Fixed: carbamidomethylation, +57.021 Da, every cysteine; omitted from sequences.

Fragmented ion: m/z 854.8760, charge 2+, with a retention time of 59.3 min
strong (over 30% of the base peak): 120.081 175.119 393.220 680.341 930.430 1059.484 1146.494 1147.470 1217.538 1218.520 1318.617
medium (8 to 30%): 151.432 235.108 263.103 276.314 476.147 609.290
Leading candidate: FDQTASESYATDFAR
Match confidence: high, 99%
Not ruled out: none
Modifications: none
Theoretical neutral mass: 1707.7376 Da
Explained intensity: 80%
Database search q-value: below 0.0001
Observed mass: 1707.737 Da
Annotated peaks: 175.119 (y1), 393.220 (y3), 609.290 (y5), 680.341 (y6), 930.430 (y8), 1059.484 (y9), 1146.494 (y10), 1217.538 (y11), 1318.617 (y12), 263.103 (b2), 235.108 (a2), 120.081 (imm(F))

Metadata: The study's record names Streptococcus pneumoniae TIGR4 and Streptococcus pneumoniae D39. Cleaved with trypsin. Spectra were acquired on Q Exactive HF.